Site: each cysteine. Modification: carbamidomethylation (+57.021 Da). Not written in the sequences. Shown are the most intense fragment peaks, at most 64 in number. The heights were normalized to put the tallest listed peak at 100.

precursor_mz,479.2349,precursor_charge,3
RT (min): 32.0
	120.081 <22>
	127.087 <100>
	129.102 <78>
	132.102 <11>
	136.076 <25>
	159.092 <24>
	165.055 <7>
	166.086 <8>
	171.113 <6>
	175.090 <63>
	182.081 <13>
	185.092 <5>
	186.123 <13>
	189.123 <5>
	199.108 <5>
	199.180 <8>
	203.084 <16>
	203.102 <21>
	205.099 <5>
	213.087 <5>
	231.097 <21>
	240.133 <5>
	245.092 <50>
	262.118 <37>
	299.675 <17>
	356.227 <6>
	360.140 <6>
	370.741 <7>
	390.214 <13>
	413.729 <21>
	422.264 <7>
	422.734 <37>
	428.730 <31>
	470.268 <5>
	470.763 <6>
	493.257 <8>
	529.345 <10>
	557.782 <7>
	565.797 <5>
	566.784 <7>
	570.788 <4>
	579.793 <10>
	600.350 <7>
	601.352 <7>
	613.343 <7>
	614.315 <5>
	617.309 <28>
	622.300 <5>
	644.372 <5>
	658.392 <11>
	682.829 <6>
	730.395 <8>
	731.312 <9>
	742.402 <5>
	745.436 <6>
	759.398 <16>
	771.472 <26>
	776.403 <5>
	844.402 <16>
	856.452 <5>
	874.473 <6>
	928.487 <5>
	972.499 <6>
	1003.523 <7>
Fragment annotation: Imm-W 159.092 | a2+ 175.090 | b2+ 203.084 | y2+ 262.118 | internal KNI 356.227 | internal TEE 360.140 | y3+ 390.214 | y8-H2O++ 493.257 | y9-H2O++ 557.782 | y9++ 566.784 | y10++ 617.309 | y11++ 682.829 | y6+ 745.436 | y7+ 874.473 | y8+ 1003.523
Peptide matches:
#1 AMTEEEKNIKWG [99%]
Mods: none
Error: +1.1 ppm
Explained intensity: 25%
Backbone bonds with an ion: 8 of 11
Organism: Homo sapiens
Neutral mass: 1434.683 Da
Residues whose order the peaks leave open: K7-I9, W11-G12

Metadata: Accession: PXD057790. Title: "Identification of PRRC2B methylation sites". Sample origin: Homo sapiens. The study asks whether arginines in the RG-rich regions of the human RNA-binding protein PRRC2B are methylated. HA-tagged PRRC2B was immunoprecipitated from transfected HEK 293T cells, digested with chymotrypsin and analysed by LC-MS/MS to map methylated arginines. Digestion was done with chymotrypsin. Instrument and fragmentation method: Q Exactive, HCD.